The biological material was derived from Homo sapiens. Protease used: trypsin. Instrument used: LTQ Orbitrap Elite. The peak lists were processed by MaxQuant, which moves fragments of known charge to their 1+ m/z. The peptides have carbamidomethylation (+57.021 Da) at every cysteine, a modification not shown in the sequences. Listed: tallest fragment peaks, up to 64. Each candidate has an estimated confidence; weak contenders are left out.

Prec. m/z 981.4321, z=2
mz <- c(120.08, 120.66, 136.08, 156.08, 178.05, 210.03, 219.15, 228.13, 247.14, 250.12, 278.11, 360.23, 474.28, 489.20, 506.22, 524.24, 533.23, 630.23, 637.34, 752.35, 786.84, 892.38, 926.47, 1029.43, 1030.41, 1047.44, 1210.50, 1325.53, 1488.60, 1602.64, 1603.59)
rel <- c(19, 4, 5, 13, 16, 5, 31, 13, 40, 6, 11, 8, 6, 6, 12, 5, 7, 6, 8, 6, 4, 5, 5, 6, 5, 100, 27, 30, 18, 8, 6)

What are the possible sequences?
FVINYDYPNSSEDYVH, 99%

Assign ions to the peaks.
120.08	imm(F)
136.08	imm(Y)
156.08	y1
219.15	a2
228.13	int. IN
247.14	b2
250.12	int. NY-CO
278.11	int. NY
360.23	b3
474.28	b4
506.22	int. INYD
533.23	y4
630.23	int. PNSSED
637.34	b5
752.35	b6
1029.43	y9-H2O
1030.41	y9-NH3
1047.44	y9
1210.50	y10
1325.53	y11
1488.60	y12
1602.64	y13